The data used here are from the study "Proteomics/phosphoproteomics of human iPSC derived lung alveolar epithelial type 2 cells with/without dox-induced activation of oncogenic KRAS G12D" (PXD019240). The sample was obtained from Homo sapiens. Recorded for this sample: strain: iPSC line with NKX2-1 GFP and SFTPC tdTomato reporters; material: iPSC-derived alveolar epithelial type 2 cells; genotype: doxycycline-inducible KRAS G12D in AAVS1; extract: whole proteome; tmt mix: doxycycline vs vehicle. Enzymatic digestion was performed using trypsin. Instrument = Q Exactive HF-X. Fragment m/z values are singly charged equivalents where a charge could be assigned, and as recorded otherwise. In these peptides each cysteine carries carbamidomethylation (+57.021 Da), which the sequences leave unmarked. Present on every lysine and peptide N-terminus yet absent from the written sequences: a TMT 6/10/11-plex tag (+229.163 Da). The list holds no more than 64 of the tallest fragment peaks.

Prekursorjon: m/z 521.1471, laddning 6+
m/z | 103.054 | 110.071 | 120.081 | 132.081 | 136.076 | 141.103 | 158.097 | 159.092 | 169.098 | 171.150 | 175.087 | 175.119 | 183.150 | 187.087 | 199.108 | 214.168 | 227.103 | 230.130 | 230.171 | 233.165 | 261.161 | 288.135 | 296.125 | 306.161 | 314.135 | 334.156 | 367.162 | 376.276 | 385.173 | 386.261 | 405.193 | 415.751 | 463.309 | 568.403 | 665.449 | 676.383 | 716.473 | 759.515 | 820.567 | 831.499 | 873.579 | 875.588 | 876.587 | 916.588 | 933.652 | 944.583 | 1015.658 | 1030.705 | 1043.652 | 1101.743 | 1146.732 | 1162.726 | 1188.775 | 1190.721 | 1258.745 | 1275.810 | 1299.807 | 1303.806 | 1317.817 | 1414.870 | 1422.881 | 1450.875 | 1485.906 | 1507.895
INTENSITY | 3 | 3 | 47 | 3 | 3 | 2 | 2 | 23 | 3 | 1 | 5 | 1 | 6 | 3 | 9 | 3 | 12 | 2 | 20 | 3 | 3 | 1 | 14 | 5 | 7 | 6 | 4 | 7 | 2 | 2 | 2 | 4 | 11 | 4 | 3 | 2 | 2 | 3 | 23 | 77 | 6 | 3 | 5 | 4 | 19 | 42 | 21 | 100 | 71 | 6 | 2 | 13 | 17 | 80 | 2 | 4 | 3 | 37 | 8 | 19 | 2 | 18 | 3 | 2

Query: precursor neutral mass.
Multiplying (m/z − 1.00728) by 6 gives a neutral mass of 3120.839 Da.

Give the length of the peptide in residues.
Its length is 19 residues.

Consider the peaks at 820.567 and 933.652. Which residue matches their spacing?
Difference 113.085, in line with leucine or isoleucine (L/I) (residue mass 113.084).

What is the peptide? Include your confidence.
KEDLVFIFWAPESAPLKSK
Match confidence: 0.99

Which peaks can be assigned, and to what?
| m/z | ion |
|---|---|
| 376.276 | y1 |
| 463.309 | y2 |
| 820.567 | y3 |
| 933.652 | y4 |
| 1030.705 | y5 |
| 1101.743 | y6 |
| 1188.775 | y7 |
| 1317.817 | y8 |
| 1414.870 | y9 |
| 1485.906 | y10 |
| 716.473 | b2 |
| 831.499 | b3 |
| 944.583 | b4 |
| 1043.652 | b5 |
| 1190.721 | b6 |
| 1303.806 | b7 |
| 1450.875 | b8 |
| 1299.807 | y8-H2O |
| 916.588 | a4 |
| 1015.658 | a5 |
| 1162.726 | a6 |
| 1275.810 | a7 |
| 1422.881 | a8 |
| 141.103 | AP-CO internal |
| 169.098 | AP internal |
| 199.108 | PE-CO internal |
| 227.103 | PE internal |
| 233.165 | FI-CO internal |
| 261.161 | FI internal |
| 296.125 | PES-H2O internal |
| 306.161 | FW-CO internal |
| 314.135 | PES internal |
| 334.156 | FW internal |
| 385.173 | APES internal |
| 405.193 | FWA internal |
| 568.403 | PLK internal |
| 120.081 | imm(F) |
| 159.092 | imm(W) |
| 230.171 | tag ion |

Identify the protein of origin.
Cofilin-1 (CFL1, P23528), residues 96 to 114 (other genes whose proteins hold it: 1).

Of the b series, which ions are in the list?
b2, b3, b4, b5, b6, b7 and b8.

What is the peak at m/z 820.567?
m/z 820.567 represents y3, namely the last 3 residues (KSK), charge 1+.

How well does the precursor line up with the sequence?
Theoretical m/z 521.1473; mass error -0.3 ppm.